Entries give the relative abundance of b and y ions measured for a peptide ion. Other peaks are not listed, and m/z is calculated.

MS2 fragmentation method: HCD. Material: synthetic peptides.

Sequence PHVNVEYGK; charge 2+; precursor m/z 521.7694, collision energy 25
(473.243, 999) y8^2+|(808.420, 789) y7|(235.119, 679) b2|(709.352, 240) y6|(367.198, 170) y3|(676.341, 140) b6|
(204.134, 90) y2|(334.187, 90) b3|(945.479, 90) y8|(147.113, 70) y1|(496.240, 60) y4|(839.405, 60) b7|
(547.299, 50) b5|(896.426, 50) b8|(448.230, 30) b4|(595.309, 30) y5

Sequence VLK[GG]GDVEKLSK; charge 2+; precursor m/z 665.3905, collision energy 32
(875.483, 999) y8|(559.314, 779) y9^2+|(1117.621, 539) y9|(615.856, 460) y10^2+|(455.298, 410) b3|(234.145, 280) y2|
(475.324, 160) y4|(703.435, 160) y6|(147.113, 140) y1|(213.160, 140) b2|(347.229, 130) y3|(818.462, 130) y7|
(604.366, 100) y5|(1096.636, 100) b9|(627.346, 50) b5|(855.457, 50) b7|(1230.705, 50) y10|(1183.668, 40) b10|
(726.414, 30) b6|(983.552, 30) b8

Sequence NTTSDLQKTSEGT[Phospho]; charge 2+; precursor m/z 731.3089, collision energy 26
(216.098, 999) b2|(1246.520, 699) y11|(1145.472, 689) y10|(702.271, 669) y6|(943.413, 639) y8|(257.053, 470) y2|
(1205.564, 360) b11|(1058.440, 340) y9|(674.287, 250) y12^2+|(473.128, 230) y4|(989.490, 230) b9|(574.176, 200) y5|
(519.205, 190) b5|(386.096, 180) y3|(632.289, 180) b6|(623.764, 170) y11^2+|(1076.522, 160) b10|(317.146, 140) b3|
(830.329, 120) y7|(888.442, 90) b8

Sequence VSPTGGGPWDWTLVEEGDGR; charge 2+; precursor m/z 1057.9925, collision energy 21
(964.942, 999) y18^2+|(662.274, 214) y6|(761.342, 95) y7|(1008.458, 95) y19^2+|(1161.553, 83) y10|(232.140, 71) y2|
(404.189, 71) y4|(556.273, 71) b7|(874.427, 71) y8|(954.432, 71) b10|(975.474, 71) y9|(533.231, 59) y5|
(1453.711, 59) b14|(1559.713, 59) y13|(839.405, 36) b9|(865.892, 36) y16^2+|(1140.511, 36) b11|(1276.580, 36) y11|
(1354.643, 36) b13|(385.208, 24) b4|(442.230, 24) b5|(499.251, 24) b6|(1241.559, 24) b12|(1616.734, 24) y14|
(1730.777, 24) y16|(1883.845, 24) b18|(1582.754, 12) b15|(1673.755, 12) y15|(1711.796, 12) b16

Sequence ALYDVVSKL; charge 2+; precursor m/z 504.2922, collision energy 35
(347.229, 999) y3|(823.456, 969) y7|(185.128, 739) b2|(660.393, 699) y6|(446.297, 559) y4|(260.197, 529) y2|
(545.366, 500) y5|(463.219, 130) b4|(132.102, 90) y1|(562.287, 60) b5|(412.232, 50) y7^2+|(936.540, 50) y8|
(348.192, 40) b3|(273.186, 10) y5^2+

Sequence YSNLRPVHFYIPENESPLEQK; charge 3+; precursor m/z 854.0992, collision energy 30
(557.793, 999) b9^2+|(484.259, 829) b8^2+|(1170.564, 819) y10|(639.325, 749) b10^2+|(614.351, 320) y5|(967.511, 270) b8|
(695.867, 250) b11^2+|(585.786, 240) y10^2+|(830.452, 200) b7|(1390.727, 160) b11|(701.383, 150) y6|(944.468, 120) y8|
(1277.643, 80) b10|(634.331, 70) b5|(1073.511, 70) y9|(1114.579, 70) b9|(1283.648, 70) y11|(275.171, 60) y2|
(147.113, 40) y1|(404.214, 30) y3|(642.328, 30) y11^2+|(930.457, 30) b15^2+|(1446.711, 20) y12|(865.936, 10) b14^2+|
(973.973, 10) b16^2+

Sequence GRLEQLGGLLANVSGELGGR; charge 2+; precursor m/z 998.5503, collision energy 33
(402.246, 999) y4|(1299.702, 969) y14|(456.257, 819) b4|(959.490, 639) y10|(1072.575, 470) y11|(675.342, 420) y7|
(175.119, 410) y1|(1412.786, 350) y15|(1108.647, 340) b11|(1222.690, 330) b12|(1037.610, 320) b10|(1242.680, 320) y13|
(1540.844, 310) y16|(888.453, 290) y9|(1594.855, 270) b16|(214.130, 250) b2|(588.310, 240) y6|(924.526, 230) b9|
(774.410, 210) y8|(1321.759, 210) b13|(289.162, 200) y3|(754.421, 200) b7|(584.315, 190) b5|(697.399, 190) b6|
(1185.659, 170) y12|(661.383, 120) b13^2+|(1408.791, 120) b14|(811.442, 110) b8|(327.214, 100) b3|(232.140, 60) y2|
(554.827, 60) b11^2+|(611.849, 60) b12^2+|(970.040, 60) y19^2+|(1821.982, 50) b19|(531.289, 40) y5

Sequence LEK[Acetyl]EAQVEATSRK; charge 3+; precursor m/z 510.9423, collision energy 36
(691.373, 999) y6|(562.331, 879) y5|(790.442, 480) y7|(491.294, 360) y4|(542.282, 290) b4|(413.239, 270) b3|
(613.319, 240) b5|(989.537, 210) y9|(371.193, 200) b6^2+|(741.378, 200) b6|(644.846, 150) y11^2+|(390.246, 130) y3|
(243.134, 120) b2|(918.500, 120) y8|(1118.580, 120) y10|(709.368, 70) y12^2+|(281.669, 60) y5^2+|(307.163, 60) b5^2+|
(495.272, 60) y9^2+|(559.794, 60) y10^2+|(246.150, 40) y4^2+|(346.190, 40) y6^2+|(147.113, 30) y1|(303.214, 30) y2|
(395.725, 30) y7^2+|(840.446, 30) b7|(271.645, 10) b4^2+|(459.754, 10) y8^2+